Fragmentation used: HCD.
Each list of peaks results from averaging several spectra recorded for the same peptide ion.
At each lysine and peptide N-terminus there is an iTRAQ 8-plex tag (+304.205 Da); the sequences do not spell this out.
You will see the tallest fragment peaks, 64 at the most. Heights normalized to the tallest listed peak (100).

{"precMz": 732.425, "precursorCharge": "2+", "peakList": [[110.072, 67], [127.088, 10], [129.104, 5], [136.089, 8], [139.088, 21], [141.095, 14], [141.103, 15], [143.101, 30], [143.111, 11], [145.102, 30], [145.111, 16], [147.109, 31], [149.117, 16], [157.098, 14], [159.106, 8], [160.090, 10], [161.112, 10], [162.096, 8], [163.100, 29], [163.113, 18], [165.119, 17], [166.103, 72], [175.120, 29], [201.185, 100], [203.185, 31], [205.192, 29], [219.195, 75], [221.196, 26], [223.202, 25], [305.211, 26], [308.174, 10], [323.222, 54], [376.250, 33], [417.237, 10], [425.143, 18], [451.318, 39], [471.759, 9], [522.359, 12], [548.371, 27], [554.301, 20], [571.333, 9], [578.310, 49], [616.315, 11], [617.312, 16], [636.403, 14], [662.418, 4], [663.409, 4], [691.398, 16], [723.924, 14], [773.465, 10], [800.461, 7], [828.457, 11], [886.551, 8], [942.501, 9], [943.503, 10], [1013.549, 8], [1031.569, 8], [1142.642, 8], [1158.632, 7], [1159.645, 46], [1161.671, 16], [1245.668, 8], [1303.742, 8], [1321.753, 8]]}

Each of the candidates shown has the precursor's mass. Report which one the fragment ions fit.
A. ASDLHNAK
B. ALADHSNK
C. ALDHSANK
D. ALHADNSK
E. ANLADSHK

A

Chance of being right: 99%
Labelled peaks: [(110.072, "immonium H"), (305.211, "intact tag"), (376.250, "b1"), (451.318, "y1"), (471.759, "b6^2"), (522.359, "y2"), (578.310, "b3"), (636.403, "y3"), (663.409, "a4"), (691.398, "b4"), (723.924, "precursor-NH3^2"), (773.465, "y4"), (800.461, "a5"), (828.457, "b5"), (886.551, "y5"), (942.501, "b6"), (943.503, "b6 isotope"), (1013.549, "b7")]